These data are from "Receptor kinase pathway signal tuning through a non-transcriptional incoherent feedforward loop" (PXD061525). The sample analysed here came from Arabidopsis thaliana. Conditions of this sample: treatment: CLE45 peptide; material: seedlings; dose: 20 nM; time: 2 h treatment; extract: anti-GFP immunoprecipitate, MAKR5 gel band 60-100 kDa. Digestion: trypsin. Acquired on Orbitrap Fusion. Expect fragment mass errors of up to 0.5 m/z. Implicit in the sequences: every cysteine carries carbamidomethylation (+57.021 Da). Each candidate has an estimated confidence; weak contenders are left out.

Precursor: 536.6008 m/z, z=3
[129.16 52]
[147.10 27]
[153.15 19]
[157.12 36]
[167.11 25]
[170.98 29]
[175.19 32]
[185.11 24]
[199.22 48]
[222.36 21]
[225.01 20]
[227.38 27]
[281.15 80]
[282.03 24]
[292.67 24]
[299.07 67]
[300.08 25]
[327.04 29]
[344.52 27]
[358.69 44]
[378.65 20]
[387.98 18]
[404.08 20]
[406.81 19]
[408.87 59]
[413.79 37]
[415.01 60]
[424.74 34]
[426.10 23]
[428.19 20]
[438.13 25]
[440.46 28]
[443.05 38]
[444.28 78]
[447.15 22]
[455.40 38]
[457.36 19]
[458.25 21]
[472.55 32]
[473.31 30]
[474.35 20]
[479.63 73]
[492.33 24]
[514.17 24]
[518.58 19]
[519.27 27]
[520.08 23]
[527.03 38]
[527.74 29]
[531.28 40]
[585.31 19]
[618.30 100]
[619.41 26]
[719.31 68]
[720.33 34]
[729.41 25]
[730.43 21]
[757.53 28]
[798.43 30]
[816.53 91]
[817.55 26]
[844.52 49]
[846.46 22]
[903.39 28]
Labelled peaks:
y1 175.19
y4 444.28
y5 531.28
y6 618.30
y7 719.31
y8 816.53
y8^2+ 408.87
y9 903.39
y1-H2O 157.12
y6 M+1 619.41
y7 M+1 720.33
y8 M+1 817.55
Shortlist: {"QSSSTITSPTSSPATR": "90%"}
Calculated monoisotopic mass: 1606.7798 Da; Error: +0.5 ppm; Matched intensity: 28%; Bond coverage: 7 of 15; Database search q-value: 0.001; Organism: Arabidopsis thaliana; Order taken from the database: Q1-T7, P13-T15